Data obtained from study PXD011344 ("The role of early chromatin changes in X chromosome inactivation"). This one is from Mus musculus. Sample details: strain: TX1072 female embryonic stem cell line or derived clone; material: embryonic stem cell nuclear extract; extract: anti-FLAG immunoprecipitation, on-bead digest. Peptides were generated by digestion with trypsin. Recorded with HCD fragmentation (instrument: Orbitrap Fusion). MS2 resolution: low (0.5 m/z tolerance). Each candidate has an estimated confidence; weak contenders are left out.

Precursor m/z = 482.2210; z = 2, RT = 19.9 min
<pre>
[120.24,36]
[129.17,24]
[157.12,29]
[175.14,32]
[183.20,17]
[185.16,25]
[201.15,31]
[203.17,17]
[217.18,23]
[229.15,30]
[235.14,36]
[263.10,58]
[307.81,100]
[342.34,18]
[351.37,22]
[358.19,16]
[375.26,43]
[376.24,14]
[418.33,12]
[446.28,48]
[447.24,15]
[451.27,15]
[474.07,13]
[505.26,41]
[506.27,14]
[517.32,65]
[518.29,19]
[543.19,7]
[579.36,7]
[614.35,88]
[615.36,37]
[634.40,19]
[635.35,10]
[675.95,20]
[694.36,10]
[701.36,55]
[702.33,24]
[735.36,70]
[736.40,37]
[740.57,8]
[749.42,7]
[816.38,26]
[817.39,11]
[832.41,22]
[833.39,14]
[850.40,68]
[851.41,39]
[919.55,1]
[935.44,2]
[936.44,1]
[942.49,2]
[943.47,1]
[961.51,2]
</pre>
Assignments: 175.14 = y1, 375.26 = y3, 446.28 = y4, 517.32 = y5, 614.35 = y6, 307.81 = y6²⁺, 701.36 = y7, 351.37 = y7²⁺, 816.38 = y8, 263.10 = b2, 447.24 = b4, 518.29 = b5, 157.12 = y1-H2O, 358.19 = y3-NH3, 342.34 = y7-H2O²⁺, 235.14 = a2, 376.24 = y3 M+1, 615.36 = y6 M+1, 702.33 = y7 M+1, 817.39 = y8 M+1
Candidate: FDSPAAPCR 99%
Monoisotopic mass: 962.4280 Da; Precursor error: -0.6 ppm; Bond coverage: 7 of 8; From protein: Taperin (Tprn, A2AI08); Position in protein: 141-149